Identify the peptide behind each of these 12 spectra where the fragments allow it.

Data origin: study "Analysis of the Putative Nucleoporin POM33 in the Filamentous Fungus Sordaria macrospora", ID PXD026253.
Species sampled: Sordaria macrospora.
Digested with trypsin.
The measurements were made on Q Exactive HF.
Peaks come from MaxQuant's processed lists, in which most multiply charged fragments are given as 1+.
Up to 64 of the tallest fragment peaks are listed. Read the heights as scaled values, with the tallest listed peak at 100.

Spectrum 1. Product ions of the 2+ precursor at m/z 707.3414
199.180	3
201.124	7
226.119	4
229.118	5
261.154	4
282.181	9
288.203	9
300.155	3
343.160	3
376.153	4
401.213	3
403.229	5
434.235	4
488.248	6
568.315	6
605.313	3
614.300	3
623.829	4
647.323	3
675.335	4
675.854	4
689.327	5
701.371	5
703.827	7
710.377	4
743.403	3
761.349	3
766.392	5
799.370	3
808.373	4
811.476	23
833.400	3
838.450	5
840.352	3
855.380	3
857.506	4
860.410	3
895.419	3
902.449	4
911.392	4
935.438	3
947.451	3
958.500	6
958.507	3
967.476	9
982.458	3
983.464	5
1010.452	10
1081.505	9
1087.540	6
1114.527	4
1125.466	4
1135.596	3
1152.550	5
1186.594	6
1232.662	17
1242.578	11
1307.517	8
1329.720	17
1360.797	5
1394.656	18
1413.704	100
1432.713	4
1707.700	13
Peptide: DALM(+15.99)EQYLTTGR
Posterior probability: 0.90
Calculated monoisotopic mass: 1412.6606 Da
Explained intensity: 10%
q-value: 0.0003
Protein's organism: Sordaria macrospora
Observed mass: 1412.668 Da
Order not shown by the fragments: D1-A2, Y7-L8, T10-R12
Assigned peaks:
y4 434.235
y6 710.377
y7 838.450
y8 967.476
y9 1114.527
y10 2+ 614.300
b3 300.155
b9 1081.505
precursor-CH4SO 2+ 675.335

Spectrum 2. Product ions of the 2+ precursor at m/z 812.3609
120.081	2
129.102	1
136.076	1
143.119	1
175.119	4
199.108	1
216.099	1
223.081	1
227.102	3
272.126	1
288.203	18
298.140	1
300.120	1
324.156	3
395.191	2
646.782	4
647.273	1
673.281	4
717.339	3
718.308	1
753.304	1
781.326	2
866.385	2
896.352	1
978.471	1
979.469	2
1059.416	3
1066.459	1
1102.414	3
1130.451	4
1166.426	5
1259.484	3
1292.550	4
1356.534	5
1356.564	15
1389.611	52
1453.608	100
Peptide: AVPPEAYDAM(+15.99)C(+57.02)DLR
Posterior probability: 0.99
Calculated monoisotopic mass: 1622.7069 Da
Explained intensity: 65%
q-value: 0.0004
Protein's organism: Sordaria macrospora
Observed mass: 1622.707 Da
Order not shown by the fragments: A1-V2, A9-D12
Assigned peaks:
y1 175.119
y2 288.203
y6 781.326
y7 896.352
y8 1059.416
y9 1130.451
y10 1259.484
y11 1356.564
y12 1453.608
y9-CH4SO 1066.459
y11-CH4SO 1292.550
y12-H2O 2+ 718.308
a2 143.119
PE-CO internal 199.108
PE internal 227.102
PEA internal 298.140
PPEA internal 395.191
PPEAYD internal 673.281
immonium Y 136.076

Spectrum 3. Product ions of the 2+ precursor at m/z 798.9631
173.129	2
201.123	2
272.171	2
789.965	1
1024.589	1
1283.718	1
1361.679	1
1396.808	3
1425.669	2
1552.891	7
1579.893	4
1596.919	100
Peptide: TVLNQGLTTQLRPR
Posterior probability: 0.60
Observed mass: 1595.912 Da
Assigned peaks:
y2 272.171
y11 1283.718
y12 1396.808
b2 201.123
y9-NH3 1024.589
a2 173.129
precursor-H2O 2+ 789.965
precursor 1596.919

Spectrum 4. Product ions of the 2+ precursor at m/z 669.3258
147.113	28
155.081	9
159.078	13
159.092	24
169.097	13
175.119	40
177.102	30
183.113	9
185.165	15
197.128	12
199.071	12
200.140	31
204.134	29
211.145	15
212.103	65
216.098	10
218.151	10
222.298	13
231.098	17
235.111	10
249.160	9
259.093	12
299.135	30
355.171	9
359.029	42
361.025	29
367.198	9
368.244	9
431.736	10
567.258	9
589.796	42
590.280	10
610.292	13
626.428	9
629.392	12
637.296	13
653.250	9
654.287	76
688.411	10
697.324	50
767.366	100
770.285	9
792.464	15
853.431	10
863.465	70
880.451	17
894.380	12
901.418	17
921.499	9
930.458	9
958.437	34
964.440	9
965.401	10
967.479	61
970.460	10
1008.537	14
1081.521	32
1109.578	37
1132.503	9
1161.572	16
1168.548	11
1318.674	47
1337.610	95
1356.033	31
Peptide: EEASEYAQVLAK
Posterior probability: 0.90
Calculated monoisotopic mass: 1336.6511 Da
Explained intensity: 9%
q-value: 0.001
Protein's organism: Sordaria macrospora
Observed mass: 1336.637 Da
Order not shown by the fragments: Y6-L10
Assigned peaks:
y1 147.113
y2 218.151
y7 792.464
y8 921.499
y9 1008.537
b2 259.093
y2-H2O 200.140
a2 231.098

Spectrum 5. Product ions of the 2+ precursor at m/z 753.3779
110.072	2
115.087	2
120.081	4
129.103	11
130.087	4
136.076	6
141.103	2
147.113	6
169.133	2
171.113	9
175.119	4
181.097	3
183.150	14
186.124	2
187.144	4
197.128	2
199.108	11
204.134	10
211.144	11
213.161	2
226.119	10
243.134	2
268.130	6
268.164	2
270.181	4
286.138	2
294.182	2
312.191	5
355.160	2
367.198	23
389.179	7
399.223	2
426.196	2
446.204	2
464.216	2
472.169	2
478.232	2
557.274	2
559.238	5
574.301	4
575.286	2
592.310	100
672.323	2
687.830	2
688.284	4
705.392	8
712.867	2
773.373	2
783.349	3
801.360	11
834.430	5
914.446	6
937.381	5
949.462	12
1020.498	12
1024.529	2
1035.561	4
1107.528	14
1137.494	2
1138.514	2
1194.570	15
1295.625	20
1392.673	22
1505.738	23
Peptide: LPTSSADEIPQYGK
Posterior probability: 0.99
Calculated monoisotopic mass: 1504.7409 Da
Explained intensity: 82%
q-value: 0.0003
Protein's organism: Sordaria macrospora
Observed mass: 1504.741 Da
Order not shown by the fragments: P10-Q11
Assigned peaks:
y1 147.113
y2 204.134
y3 367.198
y5 592.310
y6 705.392
y7 834.430
y8 949.462
y9 1020.498
y10 1107.528
y11 1194.570
y12 1295.625
y13 1392.673
b2 211.144
b3 312.191
b4 399.223
b7 672.323
b8 801.360
b9 914.446
y1-H2O 129.103
y1-NH3 130.087
y2-H2O 186.124
y4-NH3 478.232
y5-NH3 575.286
y13-H2O 2+ 687.830
b3-H2O 294.182
b8-H2O 783.349
a2 183.150
PT-CO internal 171.113
PT-H2O internal 181.097
PT internal 199.108
PQ internal 226.119
EI internal 243.134
PTS-H2O internal 268.130
PTS internal 286.138
PQY internal 389.179
PQYG internal 446.204
PTSSAD internal 559.238
immonium Y 136.076

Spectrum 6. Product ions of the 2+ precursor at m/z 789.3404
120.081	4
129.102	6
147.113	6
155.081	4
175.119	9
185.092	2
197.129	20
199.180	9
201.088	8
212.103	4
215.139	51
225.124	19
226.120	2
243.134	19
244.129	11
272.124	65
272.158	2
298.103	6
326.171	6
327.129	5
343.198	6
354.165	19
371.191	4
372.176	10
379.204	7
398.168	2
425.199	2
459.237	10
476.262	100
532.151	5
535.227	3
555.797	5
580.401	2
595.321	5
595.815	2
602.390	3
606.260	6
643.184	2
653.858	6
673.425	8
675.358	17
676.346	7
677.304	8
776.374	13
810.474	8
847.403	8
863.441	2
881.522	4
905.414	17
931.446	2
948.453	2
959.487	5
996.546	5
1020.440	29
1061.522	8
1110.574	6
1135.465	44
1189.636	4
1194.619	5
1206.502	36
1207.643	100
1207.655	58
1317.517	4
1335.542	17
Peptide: ELEADDDDAQPGFR
Posterior probability: 0.99
Calculated monoisotopic mass: 1576.6641 Da
Explained intensity: 48%
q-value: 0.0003
Protein's organism: Sordaria macrospora
Observed mass: 1576.666 Da
Order not shown by the fragments: E1-L2, A9-Q10, G12-F13
Assigned peaks:
y1 175.119
y3 379.204
y4 476.262
y6 675.358
y8 905.414
y9 1020.440
y10 1135.465
y11 1206.502
y12 1335.542
b2 243.134
b3 372.176
y4-NH3 459.237
b2-H2O 225.124
b3-H2O 354.165
b4-H2O 425.199
a2 215.139
PG internal 155.081
EA internal 201.088
QP internal 226.120
immonium F 120.081

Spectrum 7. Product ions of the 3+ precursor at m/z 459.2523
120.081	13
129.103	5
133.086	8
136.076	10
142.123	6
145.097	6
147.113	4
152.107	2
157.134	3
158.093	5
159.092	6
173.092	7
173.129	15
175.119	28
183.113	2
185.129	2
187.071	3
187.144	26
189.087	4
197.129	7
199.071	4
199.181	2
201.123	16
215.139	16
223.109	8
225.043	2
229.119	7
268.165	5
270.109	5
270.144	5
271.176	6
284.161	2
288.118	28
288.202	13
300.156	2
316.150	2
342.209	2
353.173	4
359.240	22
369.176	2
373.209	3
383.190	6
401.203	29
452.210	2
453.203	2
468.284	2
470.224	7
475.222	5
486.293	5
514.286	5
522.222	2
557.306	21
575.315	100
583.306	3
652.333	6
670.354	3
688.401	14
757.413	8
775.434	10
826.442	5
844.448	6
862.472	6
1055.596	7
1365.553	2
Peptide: LTADLSSLDTALR
Posterior probability: 0.99
Calculated monoisotopic mass: 1374.7355 Da
Explained intensity: 77%
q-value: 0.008
Protein's organism: Sordaria macrospora
Observed mass: 1374.735 Da
Order not shown by the fragments: L1-T2, A3-D4, D9-T10
Assigned peaks:
y1 175.119
y2 288.202
y3 359.240
y5 575.315
y6 688.401
y7 775.434
y8 862.472
b2 215.139
b4 401.203
b5 514.286
y1-NH3 158.093
y2-NH3 271.176
y3-NH3 342.209
y5-H2O 557.306
y7-H2O 757.413
y8-H2O 844.448
b2-H2O 197.129
b3-H2O 268.165
b4-H2O 383.190
b6-H2O 583.306
a2 187.144
a4 373.209
a5 486.293
TA-CO internal 145.097
AL-CO internal 157.134
TA internal 173.092
LS-CO internal 173.129
LS-H2O internal 183.113
AL internal 185.129
AD internal 187.071
LS internal 201.123
DL internal 229.119
TAD-H2O internal 270.109
TAD internal 288.118
ADL internal 300.156
DLS internal 316.150

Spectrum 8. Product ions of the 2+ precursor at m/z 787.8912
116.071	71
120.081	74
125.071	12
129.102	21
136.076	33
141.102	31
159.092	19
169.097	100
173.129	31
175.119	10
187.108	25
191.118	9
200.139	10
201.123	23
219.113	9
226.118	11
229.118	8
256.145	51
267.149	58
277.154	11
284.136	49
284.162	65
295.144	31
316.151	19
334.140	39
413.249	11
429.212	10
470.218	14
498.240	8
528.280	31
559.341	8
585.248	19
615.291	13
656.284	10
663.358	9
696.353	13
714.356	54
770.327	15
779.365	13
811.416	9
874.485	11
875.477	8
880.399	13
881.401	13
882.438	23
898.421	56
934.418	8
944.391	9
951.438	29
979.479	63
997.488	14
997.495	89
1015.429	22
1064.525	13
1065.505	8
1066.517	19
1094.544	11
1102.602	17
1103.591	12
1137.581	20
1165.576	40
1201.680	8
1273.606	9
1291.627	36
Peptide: FFPWWDANKVPAP
Posterior probability: 0.99
Calculated monoisotopic mass: 1573.7718 Da
Explained intensity: 48%
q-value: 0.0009
Protein's organism: Sordaria macrospora
Observed mass: 1573.768 Da
Order not shown by the fragments: P3-W4, D6-V10
Assigned peaks:
y1 116.071
y2 187.108
y3 284.162
y8 811.416
y9 997.495
y12 2+ 714.356
b2 295.144
b10 1291.627
y2-H2O 169.097
y10-H2O 1165.576
b10-H2O 1273.606
a2 267.149
precursor-NH3 2+ 779.365
ANKV internal 413.249
DANK internal 429.212
PWW internal 470.218
PWWD internal 585.248
PWWDA internal 656.284
PWWDAN internal 770.327
immonium F 120.081
immonium W 159.092

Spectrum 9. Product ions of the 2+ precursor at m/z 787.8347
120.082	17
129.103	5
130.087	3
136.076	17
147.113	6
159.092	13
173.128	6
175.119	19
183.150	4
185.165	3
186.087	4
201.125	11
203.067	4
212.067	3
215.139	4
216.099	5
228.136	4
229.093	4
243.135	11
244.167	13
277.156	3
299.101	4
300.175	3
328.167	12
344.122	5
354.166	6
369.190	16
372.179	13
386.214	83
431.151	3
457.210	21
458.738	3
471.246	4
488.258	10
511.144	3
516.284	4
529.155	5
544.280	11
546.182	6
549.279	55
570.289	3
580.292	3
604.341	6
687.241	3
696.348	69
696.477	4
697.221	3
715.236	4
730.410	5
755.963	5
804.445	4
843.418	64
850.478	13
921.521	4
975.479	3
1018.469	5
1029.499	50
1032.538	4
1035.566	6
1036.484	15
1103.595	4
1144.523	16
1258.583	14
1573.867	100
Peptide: DSNNDWFFYPNR
Posterior probability: 0.99
Calculated monoisotopic mass: 1573.6586 Da
Explained intensity: 55%
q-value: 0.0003
Protein's organism: Sordaria macrospora
Observed mass: 1573.655 Da
Order not shown by the fragments: D1-S2, P10-N11
Assigned peaks:
y1 175.119
y3 386.214
y4 549.279
y5 696.348
y6 843.418
y7 1029.499
y8 1144.523
b2 203.067
b4 431.151
b5 546.182
y3-NH3 369.190
b3-H2O 299.101
b5-NH3 529.155
b6-NH3 715.236
NN internal 229.093
NND internal 344.122
immonium F 120.082
immonium Y 136.076
immonium W 159.092

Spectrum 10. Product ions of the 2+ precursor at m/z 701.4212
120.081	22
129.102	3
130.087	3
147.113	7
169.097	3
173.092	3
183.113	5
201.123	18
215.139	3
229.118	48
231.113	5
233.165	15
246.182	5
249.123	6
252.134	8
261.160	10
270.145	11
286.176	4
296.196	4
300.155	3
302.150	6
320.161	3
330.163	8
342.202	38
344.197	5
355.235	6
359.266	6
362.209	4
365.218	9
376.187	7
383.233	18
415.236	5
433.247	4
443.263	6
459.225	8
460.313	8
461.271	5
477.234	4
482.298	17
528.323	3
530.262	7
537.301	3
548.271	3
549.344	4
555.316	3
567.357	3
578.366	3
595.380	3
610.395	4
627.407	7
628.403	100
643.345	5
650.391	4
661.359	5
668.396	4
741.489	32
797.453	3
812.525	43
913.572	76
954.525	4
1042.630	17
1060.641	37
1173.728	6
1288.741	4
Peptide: LDLFTALPATLVK
Posterior probability: 0.99
Calculated monoisotopic mass: 1400.8279 Da
Explained intensity: 83%
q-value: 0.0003
Protein's organism: Sordaria macrospora
Observed mass: 1400.828 Da
Order not shown by the fragments: P8-A9
Assigned peaks:
y1 147.113
y2 246.182
y3 359.266
y4 460.313
y6 628.403
y7 741.489
y8 812.525
y9 913.572
y10 1060.641
y11 1173.728
y12 1288.741
b2 229.118
b3 342.202
b6 661.359
y1-H2O 129.102
y1-NH3 130.087
y6-H2O 610.395
y10-H2O 1042.630
y11-H2O 2+ 578.366
b6-H2O 643.345
a2 201.123
PA internal 169.097
TA internal 173.092
TL internal 215.139
FT-H2O internal 231.113
LF-CO internal 233.165
FT internal 249.123
PAT-H2O internal 252.134
LF internal 261.160
PAT internal 270.145
TAL internal 286.176
FTA-H2O internal 302.150
FTA internal 320.161
LFT-H2O internal 344.197
LFT internal 362.209
DLF internal 376.187
LFTA internal 433.247
DLFT internal 477.234
PATLV internal 482.298
immonium F 120.081

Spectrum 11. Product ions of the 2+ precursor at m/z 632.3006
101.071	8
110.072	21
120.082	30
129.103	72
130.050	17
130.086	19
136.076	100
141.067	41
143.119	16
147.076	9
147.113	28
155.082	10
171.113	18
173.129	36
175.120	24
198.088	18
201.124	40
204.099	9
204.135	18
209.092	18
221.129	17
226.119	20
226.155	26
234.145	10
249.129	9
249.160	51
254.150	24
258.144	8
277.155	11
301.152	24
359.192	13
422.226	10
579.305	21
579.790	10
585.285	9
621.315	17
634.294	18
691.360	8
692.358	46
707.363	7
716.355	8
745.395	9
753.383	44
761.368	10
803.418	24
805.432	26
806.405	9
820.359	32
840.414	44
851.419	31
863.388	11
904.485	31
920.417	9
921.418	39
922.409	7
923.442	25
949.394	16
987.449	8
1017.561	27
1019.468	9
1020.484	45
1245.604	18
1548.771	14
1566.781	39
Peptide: YLM(+15.99)SPAYSTSK
Posterior probability: 0.99
Calculated monoisotopic mass: 1262.5853 Da
Explained intensity: 28%
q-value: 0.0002
Protein's organism: Sordaria macrospora
Observed mass: 1262.587 Da
Order not shown by the fragments: Y1-L2, P5-A6, S8-T9
Assigned peaks:
y1 147.113
y2 234.145
y4 422.226
y5 585.285
y7 753.383
y8 840.414
y9 987.449
b2 277.155
y1-H2O 129.103
y1-NH3 130.086
a2 249.160
immonium Y 136.076

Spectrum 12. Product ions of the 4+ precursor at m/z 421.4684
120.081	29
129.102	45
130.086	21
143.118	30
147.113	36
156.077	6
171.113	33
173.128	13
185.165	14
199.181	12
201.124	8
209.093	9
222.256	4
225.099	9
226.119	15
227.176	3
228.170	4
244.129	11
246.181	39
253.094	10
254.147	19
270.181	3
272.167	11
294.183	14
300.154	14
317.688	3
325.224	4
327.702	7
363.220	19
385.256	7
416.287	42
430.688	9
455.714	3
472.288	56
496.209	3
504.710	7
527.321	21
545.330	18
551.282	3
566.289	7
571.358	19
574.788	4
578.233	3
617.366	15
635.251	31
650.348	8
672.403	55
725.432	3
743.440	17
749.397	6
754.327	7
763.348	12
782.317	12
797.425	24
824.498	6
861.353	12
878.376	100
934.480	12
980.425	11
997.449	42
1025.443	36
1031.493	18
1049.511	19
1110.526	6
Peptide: DKGPNNHDFLEGIVK
Posterior probability: 0.99
Calculated monoisotopic mass: 1681.8424 Da
Explained intensity: 47%
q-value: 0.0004
Protein's organism: Sordaria macrospora
Observed mass: 1681.844 Da
Order not shown by the fragments: D1-K2, G3-H7, G12-I13
Assigned peaks:
y1 147.113
y2 246.181
y4 416.287
y5 545.330
b2 244.129
b7 763.348
b8 878.376
b9 1025.443
y1-H2O 129.102
y1-NH3 130.086
y2-H2O 228.170
y5-H2O 527.321
b2-H2O 226.119
b8-NH3 861.353
b8-H2O 2+ 430.688
b9-NH3 2+ 504.710
a9 997.449
GIV internal 270.181
LEG internal 300.154
PNNHD internal 578.233
immonium F 120.081